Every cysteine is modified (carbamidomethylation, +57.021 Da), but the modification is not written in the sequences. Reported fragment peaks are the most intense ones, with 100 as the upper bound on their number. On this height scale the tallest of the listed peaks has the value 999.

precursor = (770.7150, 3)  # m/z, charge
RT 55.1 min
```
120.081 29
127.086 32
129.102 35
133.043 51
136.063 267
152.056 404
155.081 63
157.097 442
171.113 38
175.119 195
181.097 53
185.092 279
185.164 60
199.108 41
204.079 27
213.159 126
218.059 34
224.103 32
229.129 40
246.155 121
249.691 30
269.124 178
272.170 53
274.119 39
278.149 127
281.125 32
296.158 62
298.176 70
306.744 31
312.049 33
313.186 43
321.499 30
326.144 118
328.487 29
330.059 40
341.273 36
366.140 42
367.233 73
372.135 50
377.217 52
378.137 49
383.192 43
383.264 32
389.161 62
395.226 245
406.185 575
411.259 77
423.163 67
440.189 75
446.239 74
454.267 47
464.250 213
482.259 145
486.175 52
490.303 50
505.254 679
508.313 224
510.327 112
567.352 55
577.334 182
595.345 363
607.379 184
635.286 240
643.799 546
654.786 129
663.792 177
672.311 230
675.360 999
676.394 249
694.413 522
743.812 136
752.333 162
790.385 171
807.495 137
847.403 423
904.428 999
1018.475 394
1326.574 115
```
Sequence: SPPTVLVICGPGNNGGDGLVCAR
Match confidence: very high, 99%
Modified residues: only the fixed ones
Matched intensity: 83%
Protein match: NAD(P)H-hydrate epimerase (NAXE, Q8NCW5)
Position in protein: 107-129
Organism: Homo sapiens
Observed mass: 2309.123 Da
Order not fixed by the main ion series: S1-P2, P3-T4, P11-N13, G18-L19
Ion assignments:
  175.119 y1
  246.155 y2
  406.185 y3
  505.254 y4
  675.360 y6
  790.385 y7
  847.403 y8
  904.428 y9
  1018.475 y10
  643.799 y13²⁺
  672.311 y14²⁺
  185.092 b2
  383.192 b4
  482.259 b5
  595.345 b6
  694.413 b7
  807.495 b8
  229.129 y2-NH3
  389.161 y3-NH3
  635.286 y13-NH3²⁺
  1326.574 y14-NH3
  663.792 y14-NH3²⁺
  743.812 y15-NH3²⁺
  464.250 b5-H2O
  577.334 b6-H2O
  157.097 a2
  454.267 a5
  567.352 a6
  127.086 internal GP-CO
  155.081 internal GP
  171.113 internal GL
  181.097 internal PT-H2O
  185.164 internal VL-CO
  199.108 internal PT
  213.159 internal VL
  218.059 internal CG
  269.124 internal PGN
  278.149 internal PPT-H2O
  296.158 internal PPT
  298.176 internal PTV
  326.144 internal GPGN
  372.135 internal CGPG
  395.226 internal PPTV
  411.259 internal PTVL
  440.189 internal PGNNG
  508.313 internal PPTVL
  510.327 internal PTVLV
  607.379 internal PPTVLV
  133.043 immonium C(cam)

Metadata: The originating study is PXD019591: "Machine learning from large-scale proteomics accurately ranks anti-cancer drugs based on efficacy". Sampled organism(s): Homo sapiens. The sample: material: cancer cell line. The protease used was trypsin. Acquisition instrument: Q Exactive Plus.